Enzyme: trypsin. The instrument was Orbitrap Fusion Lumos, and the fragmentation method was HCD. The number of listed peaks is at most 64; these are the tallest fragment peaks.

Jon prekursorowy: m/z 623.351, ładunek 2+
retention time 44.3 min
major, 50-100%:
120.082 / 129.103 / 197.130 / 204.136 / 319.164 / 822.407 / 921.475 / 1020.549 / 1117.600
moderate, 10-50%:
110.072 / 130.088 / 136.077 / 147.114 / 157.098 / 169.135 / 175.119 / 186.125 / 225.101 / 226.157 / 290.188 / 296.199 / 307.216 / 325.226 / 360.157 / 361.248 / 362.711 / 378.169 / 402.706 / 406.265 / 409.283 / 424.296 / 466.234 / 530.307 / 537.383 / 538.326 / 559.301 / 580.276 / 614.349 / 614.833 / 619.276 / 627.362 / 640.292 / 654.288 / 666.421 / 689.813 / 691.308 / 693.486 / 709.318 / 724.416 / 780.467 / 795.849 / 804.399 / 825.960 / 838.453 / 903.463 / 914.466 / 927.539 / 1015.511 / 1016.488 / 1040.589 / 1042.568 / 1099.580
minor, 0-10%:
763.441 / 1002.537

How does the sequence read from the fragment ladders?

A precursor at m/z 623.351 with charge 2+ means a neutral mass of 1244.687 Da.

y series | from C-terminus | start H2O + H+ (19.018):
y1 147.114: +128.096 = K
y2 204.136: +57.022 = G
y3 319.164: +115.028 = maybe D
y4 466.234: +147.070 = F
y5 580.276: +114.042 = N
y6 709.318: +129.042 = E
y7 822.407: +113.089 = L/I
y8 921.475: +99.068 = V
y9 1020.549: +99.074 = V
y10 1117.600: +97.051 = P
Final y -> MH+: 128.09 = K

b ions, from the N-terminus, starting at a proton (1.007):
b2 226.157: +225.150 = a gap consistent with K + P
b3 325.226: +99.069 = V
b4 424.296: +99.070 = V
b5 537.383: +113.087 = L/I
b6 666.421: +129.038 = E
b7 780.467: +114.046 = N
b8 927.539: +147.072 = F
b9 1042.568: +115.029 = maybe D
b10 1099.580: +57.012 = G
Last b -> MH+ - H2O (whole peptide): 128.10 = K

Reading, N- to C-terminus: KPVVLENF[gap 115.029]GK (unresolved stretches are given as masses). L is written for L/I.

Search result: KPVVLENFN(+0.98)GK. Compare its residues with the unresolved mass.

N(+0.98) accounts for the 115.029 gap (calc. 115.027).
Calculated mass 1244.676 Da; observed 1244.687 Da.

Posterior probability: 99%
Interpreted peaks: F immonium 120.082, y1-H2O 129.103, y1-NH3 130.088, y1 147.114, internal-PV-CO 169.135, y2-H2O 186.125, internal-PV 197.130, y2 204.136, b2 226.157, internal-PVV 296.199, b3-H2O 307.216, y3 319.164, b3 325.226, y7-H2O^2 402.706, internal-PVVL 409.283, b4 424.296, y4 466.234, b5 537.383, internal-PVVLE 538.326, y10^2 559.301, y5 580.276, precursor-H2O^2 614.349, precursor-NH3^2 614.833, b6 666.421, y6-H2O 691.308, y6 709.318, b7-NH3 763.441, b7 780.467, y7-H2O 804.399, y7 822.407, y8-H2O 903.463, y8 921.475, b8 927.539, y9-H2O 1002.537, y9 1020.549, b9 1042.568, b10 1099.580, y10 1117.600